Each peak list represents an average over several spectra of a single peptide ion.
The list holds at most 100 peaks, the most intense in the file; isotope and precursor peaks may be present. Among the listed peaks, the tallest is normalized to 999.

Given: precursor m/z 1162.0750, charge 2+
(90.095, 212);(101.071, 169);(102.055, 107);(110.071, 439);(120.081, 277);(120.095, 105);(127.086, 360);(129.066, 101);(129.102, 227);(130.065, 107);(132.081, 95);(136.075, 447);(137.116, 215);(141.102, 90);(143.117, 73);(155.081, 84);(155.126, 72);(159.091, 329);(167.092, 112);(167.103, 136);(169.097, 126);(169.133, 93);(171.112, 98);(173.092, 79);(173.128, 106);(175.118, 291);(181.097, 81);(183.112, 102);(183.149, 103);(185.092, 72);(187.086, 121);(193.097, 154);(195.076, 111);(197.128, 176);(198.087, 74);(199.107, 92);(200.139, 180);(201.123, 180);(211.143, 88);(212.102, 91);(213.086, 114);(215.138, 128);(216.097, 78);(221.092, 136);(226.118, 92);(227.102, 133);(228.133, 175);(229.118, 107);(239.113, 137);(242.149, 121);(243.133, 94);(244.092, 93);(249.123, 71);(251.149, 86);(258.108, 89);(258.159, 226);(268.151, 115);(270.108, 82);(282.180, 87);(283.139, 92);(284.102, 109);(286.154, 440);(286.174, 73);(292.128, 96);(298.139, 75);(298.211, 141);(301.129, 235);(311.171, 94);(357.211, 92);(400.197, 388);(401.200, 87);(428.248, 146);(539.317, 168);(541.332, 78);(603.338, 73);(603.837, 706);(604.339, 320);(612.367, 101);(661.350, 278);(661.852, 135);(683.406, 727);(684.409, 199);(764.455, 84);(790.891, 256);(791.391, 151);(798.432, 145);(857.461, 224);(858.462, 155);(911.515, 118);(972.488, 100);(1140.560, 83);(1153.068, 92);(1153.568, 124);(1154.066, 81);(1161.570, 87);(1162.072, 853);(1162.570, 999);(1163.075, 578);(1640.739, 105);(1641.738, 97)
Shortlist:
1) VWNITEGSDDER(+10)IDAAIAATR(+10) | secure
Bond coverage: 14 of 20
From protein: NADPH-dependent aldehyde reductase YqhD (yqhD, Q46856)
Protein's organism: Escherichia coli
Interpreted peaks:
ion	m/z
immonium E	102.06
immonium W	159.09
int(DAA)	258.11
a2	258.16
b2	286.15
y2	286.17
y3	357.21
b3	400.20
int(ITEG)	401.20
y4	428.25
y10++	539.32
y5	541.33
y11++	603.84
y11++ 13C	604.34
y6	612.37
y12++	661.35
y12++ 13C	661.85
y7	683.41
y7 13C	684.41
y15++	790.89
y15++ 13C	791.39
y8	798.43
y9	911.52
precursor-H2O++	1153.07
precursor-H2O++ 13C	1153.57
precursor-H2O++ 13C2	1154.07
precursor++	1162.07
precursor++ 13C	1162.57
precursor++ 13C2	1163.08
b14	1640.74
b14 13C	1641.74

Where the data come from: Organism of origin: Escherichia coli. Fragmentation by HCD.